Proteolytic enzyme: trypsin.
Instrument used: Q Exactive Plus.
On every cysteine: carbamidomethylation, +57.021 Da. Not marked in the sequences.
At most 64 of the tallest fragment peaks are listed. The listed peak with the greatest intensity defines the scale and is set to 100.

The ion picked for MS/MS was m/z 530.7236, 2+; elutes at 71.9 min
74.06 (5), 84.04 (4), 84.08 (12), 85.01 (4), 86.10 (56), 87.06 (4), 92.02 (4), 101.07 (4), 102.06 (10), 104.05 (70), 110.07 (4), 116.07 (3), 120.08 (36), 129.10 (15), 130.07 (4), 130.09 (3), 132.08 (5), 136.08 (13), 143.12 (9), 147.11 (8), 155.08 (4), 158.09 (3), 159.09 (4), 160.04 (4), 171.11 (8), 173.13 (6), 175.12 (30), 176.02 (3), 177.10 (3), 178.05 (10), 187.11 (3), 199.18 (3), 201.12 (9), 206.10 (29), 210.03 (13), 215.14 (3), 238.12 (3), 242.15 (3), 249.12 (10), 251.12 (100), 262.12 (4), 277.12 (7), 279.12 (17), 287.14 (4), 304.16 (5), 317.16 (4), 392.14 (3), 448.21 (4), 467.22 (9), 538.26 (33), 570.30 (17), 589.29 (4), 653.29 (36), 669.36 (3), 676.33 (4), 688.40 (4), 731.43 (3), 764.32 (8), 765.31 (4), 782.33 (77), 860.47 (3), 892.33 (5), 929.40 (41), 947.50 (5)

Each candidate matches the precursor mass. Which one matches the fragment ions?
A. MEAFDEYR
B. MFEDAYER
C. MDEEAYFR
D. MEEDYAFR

B fits best. The number of matched b and y ions is 3 for A, 8 for B, 2 for C and 2 for D.

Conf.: very high
Identified fragments: 84.04 -> Imm-E-H2O | 102.06 -> Imm-E | 104.05 -> Imm-M | 120.08 -> Imm-F | 136.08 -> Imm-Y | 158.09 -> y1-NH3 | 175.12 -> y1 | 249.12 -> int FE-CO | 251.12 -> a2 | 277.12 -> int FE | 279.12 -> b2 | 287.14 -> y2-NH3 | 304.16 -> y2 | 392.14 -> int FED | 467.22 -> y3 | 538.26 -> y4 | 653.29 -> y5 | 764.32 -> y6-H2O | 765.31 -> y6-NH3 | 782.33 -> y6 | 929.40 -> y7